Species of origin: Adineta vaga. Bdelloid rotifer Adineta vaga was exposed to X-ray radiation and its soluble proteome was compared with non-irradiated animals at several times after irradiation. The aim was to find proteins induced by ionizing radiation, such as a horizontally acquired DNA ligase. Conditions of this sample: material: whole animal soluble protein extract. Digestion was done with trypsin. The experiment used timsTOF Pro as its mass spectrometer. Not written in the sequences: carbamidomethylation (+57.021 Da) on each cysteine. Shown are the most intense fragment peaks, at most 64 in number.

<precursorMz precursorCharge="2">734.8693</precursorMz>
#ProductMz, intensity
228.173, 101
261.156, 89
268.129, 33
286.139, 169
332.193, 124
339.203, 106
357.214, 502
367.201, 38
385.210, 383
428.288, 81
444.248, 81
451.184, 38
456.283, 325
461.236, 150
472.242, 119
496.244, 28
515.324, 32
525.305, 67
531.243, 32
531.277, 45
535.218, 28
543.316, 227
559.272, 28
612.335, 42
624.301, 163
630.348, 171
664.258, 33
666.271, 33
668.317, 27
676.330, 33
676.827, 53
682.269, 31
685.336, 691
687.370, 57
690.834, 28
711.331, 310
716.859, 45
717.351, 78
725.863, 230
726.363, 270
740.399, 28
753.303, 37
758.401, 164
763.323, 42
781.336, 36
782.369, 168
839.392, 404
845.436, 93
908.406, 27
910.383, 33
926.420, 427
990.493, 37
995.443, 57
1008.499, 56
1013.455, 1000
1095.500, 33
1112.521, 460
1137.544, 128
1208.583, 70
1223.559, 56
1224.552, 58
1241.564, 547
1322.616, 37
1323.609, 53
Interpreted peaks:
261.156: y2
332.193: y3
461.236: y4
624.301: y5
711.331: y6
782.369: y7
839.392: y8
926.420: y9
1013.455: y10
1112.521: y11
1241.564: y12
685.336: y13^2
228.173: b2
357.214: b3
456.283: b4
543.316: b5
630.348: b6
687.370: b7
758.401: b8
845.436: b9
1008.499: b10
1137.544: b11
1208.583: b12
1322.616: b13
908.406: y9-H2O
995.443: y10-H2O
1095.500: y11-NH3
1223.559: y12-H2O
1224.552: y12-NH3
676.330: y13-H2O^2
676.827: y13-NH3^2
339.203: b3-H2O
525.305: b5-H2O
612.335: b6-H2O
740.399: b8-H2O
990.493: b10-H2O
496.244: b10-NH3^2
428.288: a4
515.324: a5
725.863: parent-H2O^2
726.363: parent-NH3^2
444.248: internal KEVS
451.184: internal ASYE
1323.609: b13 iso1
Candidates: {"VKEVSSGASYEANK": "99%"}
Mods: none
Elemental formula: C62H101N17O24
Monoisotopic mass: 1467.7205 Da
Precursor mass error: +2.4 ppm
Source protein: Uncharacterized protein (EDS130_LOCUS8508, A0A815FEY7)
Order not fixed by the main ion series: none